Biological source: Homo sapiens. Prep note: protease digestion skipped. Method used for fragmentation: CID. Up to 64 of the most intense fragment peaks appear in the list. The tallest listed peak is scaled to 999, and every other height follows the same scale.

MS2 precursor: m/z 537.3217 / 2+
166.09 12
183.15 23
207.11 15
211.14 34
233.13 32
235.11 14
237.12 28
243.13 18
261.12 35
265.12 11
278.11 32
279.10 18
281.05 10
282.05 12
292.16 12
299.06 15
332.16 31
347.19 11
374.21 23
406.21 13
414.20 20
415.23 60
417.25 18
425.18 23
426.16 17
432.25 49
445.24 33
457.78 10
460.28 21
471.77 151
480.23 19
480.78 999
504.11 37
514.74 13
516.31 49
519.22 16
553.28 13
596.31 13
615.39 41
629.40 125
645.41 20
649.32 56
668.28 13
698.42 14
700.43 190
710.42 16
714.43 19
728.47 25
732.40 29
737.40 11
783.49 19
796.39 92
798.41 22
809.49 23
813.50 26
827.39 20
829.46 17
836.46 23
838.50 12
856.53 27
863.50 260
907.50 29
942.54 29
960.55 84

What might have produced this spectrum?
IPYALRVEL [99%]

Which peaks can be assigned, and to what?
* 516.31 = y4
* 629.40 = y5
* 700.43 = y6
* 863.50 = y7
* 432.25 = y7^2
* 960.55 = y8
* 480.78 = y8^2
* 211.14 = b2
* 374.21 = b3
* 445.24 = b4
* 714.43 = b6
* 813.50 = b7
* 942.54 = b8
* 471.77 = b8^2
* 243.13 = y2-18
* 183.15 = a2
* 417.25 = a4
* 207.11 = int YA-28
* 233.13 = int PY-28
* 235.11 = int YA
* 261.12 = int PY
* 332.16 = int PYA
Further peaks fit a co-eluting peptide: KYPLLLQSI/2 at m/z 537.83, with b2 292.16, y3 347.19, y4 460.28, b5 615.39, b6 728.47, y7 783.49, b7 856.53